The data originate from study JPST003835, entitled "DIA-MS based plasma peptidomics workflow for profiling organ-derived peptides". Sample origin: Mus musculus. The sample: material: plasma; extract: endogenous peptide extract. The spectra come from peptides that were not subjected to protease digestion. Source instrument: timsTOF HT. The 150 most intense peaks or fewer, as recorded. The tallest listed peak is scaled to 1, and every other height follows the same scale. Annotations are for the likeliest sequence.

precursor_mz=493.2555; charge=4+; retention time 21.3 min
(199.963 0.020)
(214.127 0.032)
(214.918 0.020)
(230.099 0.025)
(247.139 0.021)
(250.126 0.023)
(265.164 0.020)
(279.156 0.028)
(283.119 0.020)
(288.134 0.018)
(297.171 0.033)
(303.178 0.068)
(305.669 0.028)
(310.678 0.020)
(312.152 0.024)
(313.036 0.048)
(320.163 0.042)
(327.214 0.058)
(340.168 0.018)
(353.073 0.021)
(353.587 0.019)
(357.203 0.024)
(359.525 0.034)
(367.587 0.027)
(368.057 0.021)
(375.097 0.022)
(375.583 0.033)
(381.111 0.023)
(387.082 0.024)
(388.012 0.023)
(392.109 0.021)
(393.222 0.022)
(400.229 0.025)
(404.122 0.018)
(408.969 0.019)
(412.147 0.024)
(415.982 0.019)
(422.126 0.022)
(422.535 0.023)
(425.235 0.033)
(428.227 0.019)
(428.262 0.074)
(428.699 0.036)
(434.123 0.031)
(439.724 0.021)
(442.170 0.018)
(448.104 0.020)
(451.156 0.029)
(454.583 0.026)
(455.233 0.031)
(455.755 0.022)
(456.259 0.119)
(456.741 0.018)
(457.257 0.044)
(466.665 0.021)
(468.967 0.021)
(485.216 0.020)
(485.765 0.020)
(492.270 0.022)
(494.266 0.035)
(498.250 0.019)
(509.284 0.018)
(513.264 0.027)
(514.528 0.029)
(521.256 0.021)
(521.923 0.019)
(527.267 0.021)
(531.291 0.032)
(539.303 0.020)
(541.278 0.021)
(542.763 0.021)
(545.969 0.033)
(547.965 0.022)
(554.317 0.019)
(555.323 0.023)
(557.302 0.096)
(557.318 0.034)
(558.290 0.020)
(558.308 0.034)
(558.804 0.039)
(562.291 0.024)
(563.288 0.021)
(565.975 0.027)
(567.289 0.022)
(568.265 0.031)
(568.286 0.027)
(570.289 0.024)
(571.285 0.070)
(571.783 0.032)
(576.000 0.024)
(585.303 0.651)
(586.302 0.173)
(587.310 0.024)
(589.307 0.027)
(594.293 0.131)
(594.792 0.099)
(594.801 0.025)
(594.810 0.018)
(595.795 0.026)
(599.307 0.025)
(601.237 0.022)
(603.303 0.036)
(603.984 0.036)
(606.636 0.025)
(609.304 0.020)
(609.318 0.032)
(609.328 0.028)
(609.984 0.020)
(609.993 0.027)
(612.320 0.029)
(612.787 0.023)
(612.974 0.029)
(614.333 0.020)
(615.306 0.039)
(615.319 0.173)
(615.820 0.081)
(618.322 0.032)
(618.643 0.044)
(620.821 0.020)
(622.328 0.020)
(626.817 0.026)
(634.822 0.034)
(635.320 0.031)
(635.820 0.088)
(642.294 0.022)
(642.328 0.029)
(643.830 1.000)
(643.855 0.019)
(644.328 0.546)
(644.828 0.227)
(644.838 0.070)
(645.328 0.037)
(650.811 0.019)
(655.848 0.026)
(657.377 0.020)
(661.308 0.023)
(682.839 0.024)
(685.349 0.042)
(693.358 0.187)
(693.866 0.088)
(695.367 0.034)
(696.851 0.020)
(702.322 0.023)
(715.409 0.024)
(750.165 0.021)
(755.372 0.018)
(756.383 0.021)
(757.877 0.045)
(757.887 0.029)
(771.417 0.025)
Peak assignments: 214.127 b2+, 327.214 b3+, 428.227 b8++, 428.262 a4+, 456.259 b4+, 558.290 y9++, 567.289 b5-H2O+, 568.265 b5-NH3+, 585.303 b5+, 586.302 b5+ 13C, 587.310 b5+ 13C2, 615.319 y10++, 615.820 y10++ 13C, 618.322 b16+++, 634.822 y11-H2O++, 635.320 y11-H2O++ 13C, 643.830 y11++, 644.328 y11++ 13C, 644.828 y11++ 13C2, 645.328 y11++ 13C3, 693.358 y12++, 693.866 y12++ 13C, 757.877 y13++
First choice: GRLEEVGNQARDRLEEV
Chance of being right: 0.90
Intensity explained: 50%
Source protein: Apolipoprotein E (Apoe, P08226)
Species: Mus musculus
Neutral mass: 1968.993 Da